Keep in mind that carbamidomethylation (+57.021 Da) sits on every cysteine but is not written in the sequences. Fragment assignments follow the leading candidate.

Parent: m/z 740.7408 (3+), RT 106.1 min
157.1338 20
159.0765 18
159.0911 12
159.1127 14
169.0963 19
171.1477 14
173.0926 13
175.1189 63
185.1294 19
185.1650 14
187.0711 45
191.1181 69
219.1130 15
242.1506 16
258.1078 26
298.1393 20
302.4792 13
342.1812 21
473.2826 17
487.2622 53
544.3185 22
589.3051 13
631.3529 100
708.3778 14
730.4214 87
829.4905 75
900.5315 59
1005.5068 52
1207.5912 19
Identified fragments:
631.3529 → y6
730.4214 → y7
829.4905 → y8
175.1189 → y1
900.5315 → y9
544.3185 → y5
342.1812 → internal PPF
298.1393 → internal PAE
157.1338 → internal LA-CO
1207.5912 → b12
169.0963 → internal PA
185.1294 → internal LA
159.0765 → internal SA
473.2826 → y4
242.1506 → internal QL
Assignment: TTPPFPAPTPAELAVVSAQLGR
Estimated confidence: 90%
Chemical formula: C101H162N26O30 | Theoretical neutral mass: 2219.1950 Da | Precursor mass error: +2.5 ppm | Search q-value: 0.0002 | Stretches of unproven order: T1-E12, Q19-G21

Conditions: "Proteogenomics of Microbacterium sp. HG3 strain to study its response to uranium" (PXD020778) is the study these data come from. Sample from Microbacterium sp. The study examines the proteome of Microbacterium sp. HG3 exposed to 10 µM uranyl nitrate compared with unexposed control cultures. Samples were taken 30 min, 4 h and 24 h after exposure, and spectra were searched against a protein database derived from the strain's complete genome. Conditions of this sample: strain: HG3. The digesting enzyme was trypsin. Spectra were acquired on Q Exactive HF.